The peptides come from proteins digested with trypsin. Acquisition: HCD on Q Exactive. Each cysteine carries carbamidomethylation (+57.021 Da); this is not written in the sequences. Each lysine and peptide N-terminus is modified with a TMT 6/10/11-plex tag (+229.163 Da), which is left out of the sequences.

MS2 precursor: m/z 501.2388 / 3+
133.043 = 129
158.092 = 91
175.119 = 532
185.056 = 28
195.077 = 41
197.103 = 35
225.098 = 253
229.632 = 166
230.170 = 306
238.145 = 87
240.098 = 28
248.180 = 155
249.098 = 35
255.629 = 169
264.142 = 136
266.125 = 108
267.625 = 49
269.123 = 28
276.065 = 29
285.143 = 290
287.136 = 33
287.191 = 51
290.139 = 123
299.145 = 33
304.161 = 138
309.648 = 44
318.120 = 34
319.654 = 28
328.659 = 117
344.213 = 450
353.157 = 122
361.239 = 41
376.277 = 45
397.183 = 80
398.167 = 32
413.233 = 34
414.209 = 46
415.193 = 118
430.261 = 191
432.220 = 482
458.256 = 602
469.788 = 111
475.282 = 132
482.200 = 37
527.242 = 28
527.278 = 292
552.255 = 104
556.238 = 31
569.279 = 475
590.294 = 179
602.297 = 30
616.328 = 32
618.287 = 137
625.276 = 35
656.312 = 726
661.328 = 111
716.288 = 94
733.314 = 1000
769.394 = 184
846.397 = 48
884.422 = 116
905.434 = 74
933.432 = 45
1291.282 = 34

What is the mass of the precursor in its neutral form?
Neutral mass = 3 × (m/z − 1.00728) = 1500.695 Da.

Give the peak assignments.
133.043: imm C(cam), 158.092: y1-NH3, 175.119: y1, 197.103: int(SH-CO), 225.098: int(SH), 230.170: intact tag, 266.125: int(HQ), 276.065: int(CD), 285.143: y4^2+, 287.136: y2-NH3, 287.191: b1, 304.161: y2, 319.654: y5-H2O^2+, 328.659: y5^2+, 344.213: b2, 353.157: int(SHQ), 414.209: y3-H2O, 415.193: y3-NH3, 430.261: a3, 432.220: y3, 458.256: b3, 482.200: int(SHQE), 552.255: y4-NH3, 569.279: y4, 590.294: a4, 618.287: b4, 656.312: y5, 716.288: b5-NH3, 733.314: b5, 769.394: y6, 846.397: b6, 884.422: y7, 905.434: a7, 933.432: b7

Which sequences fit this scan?
GGNCDLSHQER
Reliability: 0.99

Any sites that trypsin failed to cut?
None were missed.

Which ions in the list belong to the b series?
b1, b2, b3, b4, b5, b6 and b7.

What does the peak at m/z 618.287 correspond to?
The peak at m/z 618.287 is the ion b4, which here means the first 4 residues (GGNC), charge 1+.

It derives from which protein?
Kinetochore-associated protein DSN1 homolog (DSN1, Q9H410), residues 62 to 72.